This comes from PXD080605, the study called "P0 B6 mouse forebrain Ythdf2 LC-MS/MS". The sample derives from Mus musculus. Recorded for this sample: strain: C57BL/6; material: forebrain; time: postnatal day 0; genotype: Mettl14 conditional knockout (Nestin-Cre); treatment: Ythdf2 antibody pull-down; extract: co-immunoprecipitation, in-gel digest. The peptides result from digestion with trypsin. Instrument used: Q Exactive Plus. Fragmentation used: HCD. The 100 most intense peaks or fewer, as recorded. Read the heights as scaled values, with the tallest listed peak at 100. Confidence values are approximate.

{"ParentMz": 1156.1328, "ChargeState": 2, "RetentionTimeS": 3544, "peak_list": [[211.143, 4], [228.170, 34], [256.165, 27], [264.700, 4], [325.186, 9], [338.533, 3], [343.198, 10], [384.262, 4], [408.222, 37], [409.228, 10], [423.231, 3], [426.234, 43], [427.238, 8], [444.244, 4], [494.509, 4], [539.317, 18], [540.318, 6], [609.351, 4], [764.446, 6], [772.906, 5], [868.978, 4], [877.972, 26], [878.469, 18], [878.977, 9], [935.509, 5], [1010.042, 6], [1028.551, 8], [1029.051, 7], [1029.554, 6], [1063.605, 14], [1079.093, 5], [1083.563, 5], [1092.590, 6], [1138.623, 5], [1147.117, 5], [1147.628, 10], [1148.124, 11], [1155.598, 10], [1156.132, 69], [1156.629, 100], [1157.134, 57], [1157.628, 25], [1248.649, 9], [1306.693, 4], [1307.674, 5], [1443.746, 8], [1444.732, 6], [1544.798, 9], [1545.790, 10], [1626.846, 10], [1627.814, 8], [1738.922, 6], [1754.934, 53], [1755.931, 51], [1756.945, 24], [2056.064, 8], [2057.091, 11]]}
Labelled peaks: y6 (764.446) | y8 +WL (1063.605) | y10 +QD (1306.693) | y11 +H (1443.746) | y12 +T (1544.798) | y12^2+ (772.906) | y14 +PI (1754.934) | y14^2+ (877.972) | y17^2+ +STL (1028.551) | b2 +[Carbamidomethyl]-VV (256.165) | b3 +S (343.198) | b4 +T (444.244) | b11 (1248.649) | b3-H2O (325.186) | b4-H2O (426.234) | b5-H2O (539.317) | a2 (228.170) | parent-H2O^2+ (1147.117) | parent-NH3^2+ (1147.628) | parent^2+ (1156.132) | int(LP) (211.143) | b4-H2O M+1 (427.238) | b5-H2O M+1 (540.318) | y14^2+ M+1 (878.469) | y14^2+ M+2 (878.977) | y17^2+ M+1 (1029.051) | y17^2+ M+2 (1029.554) | parent-NH3^2+ M+1 (1148.124) | parent^2+ M+1 (1156.629) | parent^2+ M+2 (1157.134) | parent^2+ M+3 (1157.628) | y12 M+1 (1545.790) | y14 M+1 (1755.931) | y14 M+2 (1756.945)
Peptide call: [Carbamidomethyl]-VVSTLPITHQDWLRGKEFK (70%); or another sequence or form (30%)
Neutral mass: 2310.251 Da